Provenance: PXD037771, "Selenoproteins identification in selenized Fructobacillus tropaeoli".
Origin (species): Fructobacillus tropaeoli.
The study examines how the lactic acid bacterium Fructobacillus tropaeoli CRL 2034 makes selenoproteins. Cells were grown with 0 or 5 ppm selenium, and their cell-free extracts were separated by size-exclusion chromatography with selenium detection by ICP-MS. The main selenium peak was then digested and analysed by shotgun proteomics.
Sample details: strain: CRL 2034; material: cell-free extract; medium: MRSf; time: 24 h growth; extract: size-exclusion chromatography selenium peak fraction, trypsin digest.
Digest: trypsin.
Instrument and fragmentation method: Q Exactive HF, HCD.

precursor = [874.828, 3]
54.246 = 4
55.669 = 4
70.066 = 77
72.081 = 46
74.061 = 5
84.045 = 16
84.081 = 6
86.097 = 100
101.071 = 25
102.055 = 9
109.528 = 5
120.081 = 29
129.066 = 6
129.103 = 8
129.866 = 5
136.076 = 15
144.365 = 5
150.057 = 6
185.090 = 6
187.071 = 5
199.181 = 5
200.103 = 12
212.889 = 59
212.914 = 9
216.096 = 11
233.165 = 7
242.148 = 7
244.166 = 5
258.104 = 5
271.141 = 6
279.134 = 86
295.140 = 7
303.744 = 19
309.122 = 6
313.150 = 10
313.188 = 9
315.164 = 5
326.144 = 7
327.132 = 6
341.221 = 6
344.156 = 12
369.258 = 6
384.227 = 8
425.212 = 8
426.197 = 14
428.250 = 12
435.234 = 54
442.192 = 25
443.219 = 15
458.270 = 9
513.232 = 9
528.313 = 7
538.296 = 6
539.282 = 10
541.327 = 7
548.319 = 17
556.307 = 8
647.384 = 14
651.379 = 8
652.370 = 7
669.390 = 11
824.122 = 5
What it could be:
* QSQVLILAPSQELGAQLAQVIRPY, probability 90%
Chemical formula: C118H196N32O35; Calculated mass: 2621.4541 Da; Intensity explained: 74%; Cleavages seen: 9 of 23; Neutral mass: 2621.462 Da; Peptide ends: one end was not made by the enzyme
Assignments: 86.10 immonium L/I | 279.13 y2 | 70.07 immonium P | 435.23 y3 | 72.08 immonium V | 442.19 PSQE internal | 101.07 a1 | 548.32 y4 | 84.05 immonium E-H2O | 136.08 immonium Y | 443.22 b4 | 647.38 y5 | 426.20 b4-NH3 | 344.16 b3 | 200.10 AQ internal | 428.25 SQVL internal | 216.10 b2 | 669.39 b6 | 313.15 PSQ internal | 539.28 b5-NH3 | 102.06 immonium E | 313.19 AQL internal | 651.38 b6-H2O | 556.31 b5 | 425.21 b4-H2O | 528.31 a5 | 326.14 b3-H2O | 295.14 PSQ-H2O internal | 242.15 QL internal | 652.37 b6-NH3 | 129.07 GA internal | 538.30 b5-H2O | 369.26 VIR internal | 185.09 PS internal | 327.13 b3-NH3 | 315.16 SQV internal